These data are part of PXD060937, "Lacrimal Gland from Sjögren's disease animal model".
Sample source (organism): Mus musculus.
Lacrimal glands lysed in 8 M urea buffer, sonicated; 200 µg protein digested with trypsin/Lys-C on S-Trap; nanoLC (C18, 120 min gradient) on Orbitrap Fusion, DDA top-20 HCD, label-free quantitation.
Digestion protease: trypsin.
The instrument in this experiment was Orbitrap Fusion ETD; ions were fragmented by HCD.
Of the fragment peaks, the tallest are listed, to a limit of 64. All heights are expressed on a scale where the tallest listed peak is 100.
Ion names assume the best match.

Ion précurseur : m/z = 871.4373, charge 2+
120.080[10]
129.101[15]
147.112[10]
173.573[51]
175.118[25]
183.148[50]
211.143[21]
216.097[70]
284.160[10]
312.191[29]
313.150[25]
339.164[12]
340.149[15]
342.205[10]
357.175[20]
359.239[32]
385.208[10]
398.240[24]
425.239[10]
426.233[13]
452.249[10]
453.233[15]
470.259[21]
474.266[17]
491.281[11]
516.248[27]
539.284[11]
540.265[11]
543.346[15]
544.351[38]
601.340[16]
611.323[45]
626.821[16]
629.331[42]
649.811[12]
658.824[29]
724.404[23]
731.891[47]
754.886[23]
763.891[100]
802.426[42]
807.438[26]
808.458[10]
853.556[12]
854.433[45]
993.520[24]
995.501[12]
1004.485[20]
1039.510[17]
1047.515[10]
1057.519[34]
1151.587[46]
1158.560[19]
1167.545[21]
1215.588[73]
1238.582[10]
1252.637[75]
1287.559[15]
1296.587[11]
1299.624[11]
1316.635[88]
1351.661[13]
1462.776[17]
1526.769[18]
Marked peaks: 175.118: y1; 359.239: y3; 474.266: y4; 611.323: y5; 724.404: y6; 1057.519: y8; 1158.560: y9; 1215.588: y10; 1316.635: y11; 658.824: y11²⁺; 1526.769: y13; 763.891: y13²⁺; 216.097: b2; 313.150: b3; 426.233: b4; 807.438: y7-CH4SO; 993.520: y8-CH4SO; 1039.510: y8-H2O; 1151.587: y10-CH4SO; 1252.637: y11-CH4SO; 626.821: y11-CH4SO²⁺; 649.811: y11-H2O²⁺; 1462.776: y13-CH4SO; 731.891: y13-CH4SO²⁺; 754.886: y13-H2O²⁺; 398.240: a4; 183.148: int PI-CO; 211.143: int PI; 312.191: int PIT; 470.259: int PITGT
Hits:
* TNPITGTWM[Oxidation]LHDAIR 0.99
Modified residues: oxidation on M9
Formula: C76H120N22O23S
Intensity explained: 64%
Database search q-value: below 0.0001
Source protein: Uncharacterized protein (Gm5570, Q3UYE3)
Residues: 75-89
Measured neutral mass: 1740.860 Da
Residues the ladder does not order: T1-N2, W8-M9, A13-I14
Probable second peptide in the scan: ADNFEYSDPVDGSISK (2+, m/z 872.39): 147.112: y1; 491.281: y5; 802.426: y8; 1004.485: y10; 1167.545: y11; 1296.587: y12